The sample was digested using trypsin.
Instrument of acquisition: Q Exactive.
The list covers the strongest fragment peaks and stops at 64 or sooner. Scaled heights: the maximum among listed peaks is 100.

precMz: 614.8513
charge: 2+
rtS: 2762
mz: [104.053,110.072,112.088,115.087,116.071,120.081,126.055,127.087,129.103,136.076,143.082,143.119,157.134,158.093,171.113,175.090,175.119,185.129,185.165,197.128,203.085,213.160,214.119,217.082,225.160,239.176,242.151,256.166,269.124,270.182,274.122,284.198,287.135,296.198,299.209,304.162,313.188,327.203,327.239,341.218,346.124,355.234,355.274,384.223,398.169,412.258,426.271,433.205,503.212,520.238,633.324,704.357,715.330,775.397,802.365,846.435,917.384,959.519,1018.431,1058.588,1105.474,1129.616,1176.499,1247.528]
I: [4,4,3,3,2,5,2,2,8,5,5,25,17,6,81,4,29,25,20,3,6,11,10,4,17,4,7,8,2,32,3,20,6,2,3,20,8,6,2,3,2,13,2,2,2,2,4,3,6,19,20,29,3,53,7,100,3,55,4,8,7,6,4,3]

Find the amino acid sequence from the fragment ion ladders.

Converting the precursor at m/z 614.8513 (2+) to neutral mass gives 1227.688 Da.

With water plus a proton (19.018) as the starting point, the y ladder from the C-terminus reads:
y1 175.119: +156.101 = R
y2 304.162: +129.043 = E
y3 433.205: +129.043 = E
y4 520.238: +87.033 = S
y5 633.324: +113.086 = L/I
y6 704.357: +71.033 = A
y7 775.397: +71.040 = A
y8 846.435: +71.038 = A
y9 959.519: +113.084 = L/I
y10 1058.588: +99.069 = V
y11 1129.616: +71.028 = A
The whole peptide (MH+) lies 99.08 above the last y ion, matching V

Starting from a proton (1.007), the b series reads from the N-terminus:
b2 171.113: +170.106 = a gap consistent with A + V, or G + L/I
b3 270.182: +99.069 = V

Matched to VAVIAAAISEER, 1227.682 Da calc. Note that the steps do not separate L from I.

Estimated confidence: 0.99
Peaks accounted for:
| m/z | ion |
|---|---|
| 112.088 | imm. R-NH3 |
| 115.087 | int(AA-CO) |
| 143.082 | int(AA) |
| 143.119 | a(2) |
| 157.134 | int(IA-CO) |
| 158.093 | y(1)-NH3 |
| 171.113 | b(2) |
| 175.119 | y(1) |
| 185.129 | int(IA) |
| 185.165 | int(VI-CO) |
| 213.160 | int(VI) |
| 214.119 | int(AAA) |
| 217.082 | int(SE) |
| 256.166 | int(IAA) |
| 270.182 | b(3) |
| 284.198 | int(AVI) |
| 287.135 | y(2)-NH3 |
| 304.162 | y(2) |
| 327.203 | int(IAAA) |
| 346.124 | int(SEE) |
| 355.234 | int(AVIA) |
| 433.205 | y(3) |
| 503.212 | y(4)-NH3 |
| 520.238 | y(4) |
| 633.324 | y(5) |
| 704.357 | y(6) |
| 775.397 | y(7) |
| 846.435 | y(8) |
| 959.519 | y(9) |
| 1058.588 | y(10) |
| 1129.616 | y(11) |